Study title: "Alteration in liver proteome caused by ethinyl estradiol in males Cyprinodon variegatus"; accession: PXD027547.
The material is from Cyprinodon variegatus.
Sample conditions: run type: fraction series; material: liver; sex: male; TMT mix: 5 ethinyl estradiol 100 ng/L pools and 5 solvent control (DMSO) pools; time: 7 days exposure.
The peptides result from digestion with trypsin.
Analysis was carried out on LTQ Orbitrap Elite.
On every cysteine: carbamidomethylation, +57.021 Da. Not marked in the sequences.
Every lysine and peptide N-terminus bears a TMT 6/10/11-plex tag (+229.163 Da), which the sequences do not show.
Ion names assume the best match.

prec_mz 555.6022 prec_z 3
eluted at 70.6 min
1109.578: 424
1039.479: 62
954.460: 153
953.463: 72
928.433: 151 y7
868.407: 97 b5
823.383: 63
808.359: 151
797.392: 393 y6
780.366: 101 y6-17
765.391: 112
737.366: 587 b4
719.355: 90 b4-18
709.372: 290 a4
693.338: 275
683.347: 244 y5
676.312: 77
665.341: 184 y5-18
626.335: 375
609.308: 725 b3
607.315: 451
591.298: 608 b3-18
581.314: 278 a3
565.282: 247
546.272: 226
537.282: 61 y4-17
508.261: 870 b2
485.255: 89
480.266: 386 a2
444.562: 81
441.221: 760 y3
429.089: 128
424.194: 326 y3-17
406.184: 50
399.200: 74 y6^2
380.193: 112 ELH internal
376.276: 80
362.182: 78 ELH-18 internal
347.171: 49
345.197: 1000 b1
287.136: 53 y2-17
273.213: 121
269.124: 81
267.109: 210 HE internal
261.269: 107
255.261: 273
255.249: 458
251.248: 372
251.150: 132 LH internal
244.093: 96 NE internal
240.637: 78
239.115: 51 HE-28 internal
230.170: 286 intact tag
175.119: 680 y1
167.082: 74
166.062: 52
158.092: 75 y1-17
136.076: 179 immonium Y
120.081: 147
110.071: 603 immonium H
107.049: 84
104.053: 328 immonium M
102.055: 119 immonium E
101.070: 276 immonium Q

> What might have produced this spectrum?
1) DYTQMNELHER (confidence 99%)

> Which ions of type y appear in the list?
y1, y3, y5, y6 and y7.

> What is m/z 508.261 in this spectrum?
m/z 508.261 is identified as b2, representing the first 2 residues (DY), charge 1+.

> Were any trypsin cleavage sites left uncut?
No.